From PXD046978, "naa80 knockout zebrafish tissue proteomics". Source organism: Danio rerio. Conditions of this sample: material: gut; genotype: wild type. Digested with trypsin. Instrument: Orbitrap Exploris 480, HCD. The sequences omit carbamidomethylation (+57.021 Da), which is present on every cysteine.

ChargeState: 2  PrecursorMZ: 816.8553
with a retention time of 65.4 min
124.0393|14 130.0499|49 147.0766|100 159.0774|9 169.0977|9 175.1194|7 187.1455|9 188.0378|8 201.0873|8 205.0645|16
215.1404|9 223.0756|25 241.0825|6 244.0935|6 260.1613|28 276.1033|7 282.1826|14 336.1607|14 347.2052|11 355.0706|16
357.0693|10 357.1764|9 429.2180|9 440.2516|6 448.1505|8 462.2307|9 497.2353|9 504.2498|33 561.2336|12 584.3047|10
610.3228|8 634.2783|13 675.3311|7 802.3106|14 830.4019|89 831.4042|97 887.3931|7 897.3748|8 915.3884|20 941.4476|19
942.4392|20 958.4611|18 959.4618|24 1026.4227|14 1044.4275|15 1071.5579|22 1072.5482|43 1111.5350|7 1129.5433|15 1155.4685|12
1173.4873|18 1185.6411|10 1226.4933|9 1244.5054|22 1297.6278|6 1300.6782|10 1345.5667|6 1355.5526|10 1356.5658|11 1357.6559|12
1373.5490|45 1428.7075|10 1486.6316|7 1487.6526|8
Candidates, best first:
1. EEQYDHLEEAEIQ, 99%
Modified residues: none; Monoisotopic mass: 1631.6951 Da; Cleavages seen: 7 of 12; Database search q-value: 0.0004; From protein: Heat shock 70 kDa protein 4 (hspa4b, Q7ZUM5); Species: Danio rerio; Precursor neutral mass: 1631.696 Da; Order taken from the database: E1-H6
Labelled peaks: 147.0766: y1 | 831.4042: y7 | 130.0499: y1-NH3 | 1373.5490: b11 | 260.1613: y2 | 1244.5054: b10 | 915.3884: b7 | 1173.4873: b9 | 1044.4275: b8 | 1026.4227: b8-H2O | 802.3106: b6 | 1155.4685: b9-H2O | 1356.5658: b11-H2O M+1 | 1355.5526: b11-H2O | 1226.4933: b10-H2O | 897.3748: b7-H2O | 201.0873: int EA | 1486.6316: b12 | 887.3931: a7 | 241.0825: b2-H2O